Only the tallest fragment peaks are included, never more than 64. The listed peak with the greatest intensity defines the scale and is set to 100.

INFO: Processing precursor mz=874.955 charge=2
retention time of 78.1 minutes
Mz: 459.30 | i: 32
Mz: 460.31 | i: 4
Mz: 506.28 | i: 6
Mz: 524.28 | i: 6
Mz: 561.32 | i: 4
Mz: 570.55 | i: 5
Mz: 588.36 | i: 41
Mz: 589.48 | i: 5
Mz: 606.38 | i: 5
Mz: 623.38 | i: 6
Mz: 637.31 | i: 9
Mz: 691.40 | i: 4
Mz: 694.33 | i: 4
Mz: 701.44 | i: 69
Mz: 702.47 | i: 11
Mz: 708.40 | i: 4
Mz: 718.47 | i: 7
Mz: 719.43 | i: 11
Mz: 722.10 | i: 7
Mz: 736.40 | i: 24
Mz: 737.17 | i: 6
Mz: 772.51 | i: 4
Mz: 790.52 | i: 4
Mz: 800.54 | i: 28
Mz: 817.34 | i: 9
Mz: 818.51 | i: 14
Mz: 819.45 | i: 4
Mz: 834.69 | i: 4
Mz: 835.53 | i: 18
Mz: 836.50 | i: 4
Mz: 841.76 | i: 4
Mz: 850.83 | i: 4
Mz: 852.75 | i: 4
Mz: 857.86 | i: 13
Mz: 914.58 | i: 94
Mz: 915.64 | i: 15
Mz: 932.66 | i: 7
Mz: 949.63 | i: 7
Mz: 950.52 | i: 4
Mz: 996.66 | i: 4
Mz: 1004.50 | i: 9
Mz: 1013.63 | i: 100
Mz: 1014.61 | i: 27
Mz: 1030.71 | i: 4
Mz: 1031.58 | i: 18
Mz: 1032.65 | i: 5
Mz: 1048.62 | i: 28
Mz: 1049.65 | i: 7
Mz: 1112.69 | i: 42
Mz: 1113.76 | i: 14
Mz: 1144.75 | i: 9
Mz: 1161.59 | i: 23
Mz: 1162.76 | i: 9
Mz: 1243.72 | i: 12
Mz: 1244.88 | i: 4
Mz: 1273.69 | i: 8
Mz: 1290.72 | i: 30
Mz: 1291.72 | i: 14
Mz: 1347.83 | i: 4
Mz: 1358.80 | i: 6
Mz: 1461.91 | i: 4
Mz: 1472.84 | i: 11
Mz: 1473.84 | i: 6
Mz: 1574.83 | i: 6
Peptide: YINDMVVNVLEGNLR - near certain, 99%
Intensity explained: 87%
Backbone bonds with an ion: 13 of 14
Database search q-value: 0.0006
Protein match: Flotillin (SAMN02745229_00320, A0A1M5QHN4)
Residues: 116-130
Taxon: Butyrivibrio fibrisolvens
Measured neutral mass: 1747.895 Da
Peaks accounted for:
ion	m/z
y4	459.30
y4 iso1	460.31
b4	506.28
y5	588.36
y5 iso1	589.48
b5	637.31
y6	701.44
y6 iso1	702.47
a6	708.40
b6-H2O	718.47
b6-NH3	719.43
b6	736.40
y7	800.54
b7-NH3	818.51
b7-NH3 iso1	819.45
b7	835.53
b7 iso1	836.50
y8	914.58
y8 iso1	915.64
b8	949.63
b8 iso1	950.52
y9-NH3	996.66
y9	1013.63
y9 iso1	1014.61
b9-H2O	1030.71
b9-NH3	1031.58
b9-NH3 iso1	1032.65
b9	1048.62
b9 iso1	1049.65
y10	1112.69
y10 iso1	1113.76
b10	1161.59
b10 iso1	1162.76
y11	1243.72
y11 iso1	1244.88
b11-NH3	1273.69
b11	1290.72
b11 iso1	1291.72
b12	1347.83
y12	1358.80
b13	1461.91
y13	1472.84
y13 iso1	1473.84
b14	1574.83

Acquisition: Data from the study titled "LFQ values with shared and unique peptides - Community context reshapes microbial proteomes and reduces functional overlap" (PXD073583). Sample conditions: medium: YCFA medium. Digest: trypsin. Peptides were fragmented with CID. Expect fragment mass errors of up to 0.5 m/z.